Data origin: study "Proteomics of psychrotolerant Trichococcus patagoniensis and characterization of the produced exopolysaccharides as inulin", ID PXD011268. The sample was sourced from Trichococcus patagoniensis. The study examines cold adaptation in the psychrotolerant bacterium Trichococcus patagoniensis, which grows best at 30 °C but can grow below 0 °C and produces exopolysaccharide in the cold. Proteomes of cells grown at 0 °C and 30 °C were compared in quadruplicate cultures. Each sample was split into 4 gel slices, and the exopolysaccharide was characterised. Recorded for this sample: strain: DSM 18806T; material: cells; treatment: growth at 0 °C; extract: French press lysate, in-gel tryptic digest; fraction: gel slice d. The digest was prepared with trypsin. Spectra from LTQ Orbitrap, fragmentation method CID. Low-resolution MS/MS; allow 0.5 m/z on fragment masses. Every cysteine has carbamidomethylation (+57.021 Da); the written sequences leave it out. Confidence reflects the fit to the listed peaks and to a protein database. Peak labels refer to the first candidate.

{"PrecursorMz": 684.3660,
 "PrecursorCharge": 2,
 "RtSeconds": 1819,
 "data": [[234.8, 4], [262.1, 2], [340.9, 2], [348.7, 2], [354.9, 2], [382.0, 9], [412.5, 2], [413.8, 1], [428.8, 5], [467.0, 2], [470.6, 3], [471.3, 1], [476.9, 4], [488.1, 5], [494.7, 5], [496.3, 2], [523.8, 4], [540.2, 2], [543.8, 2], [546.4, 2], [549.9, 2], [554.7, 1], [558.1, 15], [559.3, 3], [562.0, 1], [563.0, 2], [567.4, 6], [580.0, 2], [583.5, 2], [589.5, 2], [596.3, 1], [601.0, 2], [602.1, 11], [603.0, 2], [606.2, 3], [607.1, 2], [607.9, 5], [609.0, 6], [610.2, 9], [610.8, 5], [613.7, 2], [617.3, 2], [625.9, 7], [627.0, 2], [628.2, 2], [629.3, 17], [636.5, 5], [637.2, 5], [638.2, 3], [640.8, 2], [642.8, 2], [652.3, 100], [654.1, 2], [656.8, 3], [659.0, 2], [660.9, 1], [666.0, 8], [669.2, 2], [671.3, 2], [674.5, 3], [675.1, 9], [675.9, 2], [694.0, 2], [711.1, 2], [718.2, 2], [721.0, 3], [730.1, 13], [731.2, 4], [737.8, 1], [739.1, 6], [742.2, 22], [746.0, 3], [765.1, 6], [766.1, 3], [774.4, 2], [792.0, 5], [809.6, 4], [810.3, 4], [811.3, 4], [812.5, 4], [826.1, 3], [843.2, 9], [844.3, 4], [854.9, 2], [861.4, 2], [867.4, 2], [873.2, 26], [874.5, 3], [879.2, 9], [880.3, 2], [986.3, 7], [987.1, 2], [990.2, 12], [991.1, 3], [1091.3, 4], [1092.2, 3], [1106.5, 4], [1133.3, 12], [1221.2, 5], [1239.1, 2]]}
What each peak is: 558.1 = y5 | 629.3 = y6 | 742.2 = y7 | 873.2 = y8 | 986.3 = y9 | 1133.3 = y10 | 234.8 = b2 | 382.0 = b3 | 625.9 = b5 | 739.1 = b6 | 810.3 = b7 | 1106.5 = b10 | 1221.2 = b11 | 476.9 = b4-H2O | 607.9 = b5-H2O | 721.0 = b6-H2O | 792.0 = b7-H2O | 602.1 = b11-H2O++ | 467.0 = a4 | 879.2 = a8 | 675.1 = precursor-H2O++ | 559.3 = y5 isotope | 627.0 = b5 isotope | 987.1 = y9 isotope
Hits: {"SM(ox)FLMLAPKADK": 0.99}
Modified residues: oxidation on M2; Chemical formula: C61H102N14O17S2; Calculated mass: 1366.6989 Da; Mass error: +13.6 ppm; Intensity explained: 36%; Bonds covered: 8 of 11; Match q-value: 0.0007; Protein: Translation initiation factor IF-3 (infC, A0A2T5IQY1); Organism: Trichococcus patagoniensis; Measured neutral mass: 1366.717 Da